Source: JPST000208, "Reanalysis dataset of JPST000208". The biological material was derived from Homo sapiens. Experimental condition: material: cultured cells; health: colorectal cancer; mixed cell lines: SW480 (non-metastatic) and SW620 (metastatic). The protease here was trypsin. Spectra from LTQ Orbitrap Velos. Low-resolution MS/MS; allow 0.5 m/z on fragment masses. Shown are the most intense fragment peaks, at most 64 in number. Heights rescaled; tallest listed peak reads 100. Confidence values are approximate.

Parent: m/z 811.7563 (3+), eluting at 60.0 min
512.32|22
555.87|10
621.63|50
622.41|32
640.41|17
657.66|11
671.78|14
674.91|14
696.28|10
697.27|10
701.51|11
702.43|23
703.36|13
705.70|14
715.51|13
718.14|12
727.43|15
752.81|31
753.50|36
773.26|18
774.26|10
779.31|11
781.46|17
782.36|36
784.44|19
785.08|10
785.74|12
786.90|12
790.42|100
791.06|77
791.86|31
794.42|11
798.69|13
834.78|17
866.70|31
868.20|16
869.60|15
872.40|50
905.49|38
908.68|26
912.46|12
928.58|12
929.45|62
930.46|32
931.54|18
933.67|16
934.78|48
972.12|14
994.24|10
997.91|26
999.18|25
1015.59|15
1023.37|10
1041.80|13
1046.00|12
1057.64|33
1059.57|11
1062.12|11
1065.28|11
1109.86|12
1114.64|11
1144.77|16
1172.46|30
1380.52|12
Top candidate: M(+15.99)YKEEGLKAFYKGVAPLWMR (prob. 0.90)
Modified residues: oxidation on M1
Molecular formula: C114H173N27O28S2
Calculated mass: 2432.2385 Da
Error: +3.5 ppm
Explained intensity: 28%
Backbone bonds with an ion: 9 of 19
Protein: Solute carrier family 25 member 3 (SLC25A3, Q00325)
Location: 207-226
Measured neutral mass: 2432.247 Da
Order not shown by the fragments: M1-Y2, G6-Y11, P16-R20
Matched peaks:
512.32|22 <n/a>
555.87|10 <n/a>
621.63|50 <n/a>
622.41|32 <n/a>
640.41|17 <n/a>
657.66|11 <n/a>
671.78|14 <n/a>
674.91|14 <n/a>
696.28|10 <n/a>
697.27|10 <b5>
701.51|11 <n/a>
702.43|23 <y5>
703.36|13 <y5 13C>
705.70|14 <n/a>
715.51|13 <n/a>
718.14|12 <n/a>
727.43|15 <n/a>
752.81|31 <b12^2>
753.50|36 <n/a>
773.26|18 <y6>
774.26|10 <y6 13C>
779.31|11 <n/a>
781.46|17 <b13^2>
782.36|36 <n/a>
784.44|19 <n/a>
785.08|10 <n/a>
785.74|12 <n/a>
786.90|12 <n/a>
790.42|100 <n/a>
791.06|77 <n/a>
791.86|31 <n/a>
794.42|11 <n/a>
798.69|13 <n/a>
834.78|17 <n/a>
866.70|31 <b15^2>
868.20|16 <n/a>
869.60|15 <n/a>
872.40|50 <y7>
905.49|38 <n/a>
908.68|26 <n/a>
912.46|12 <y8-NH3>
928.58|12 <n/a>
929.45|62 <y8>
930.46|32 <y8 13C>
931.54|18 <n/a>
933.67|16 <y16^2>
934.78|48 <n/a>
972.12|14 <n/a>
994.24|10 <n/a>
997.91|26 <y17^2>
999.18|25 <n/a>
1015.59|15 <n/a>
1023.37|10 <n/a>
1041.80|13 <n/a>
1046.00|12 <n/a>
1057.64|33 <y9>
1059.57|11 <n/a>
1062.12|11 <y18^2>
1065.28|11 <n/a>
1109.86|12 <n/a>
1114.64|11 <n/a>
1144.77|16 <n/a>
1172.46|30 <n/a>
1380.52|12 <n/a>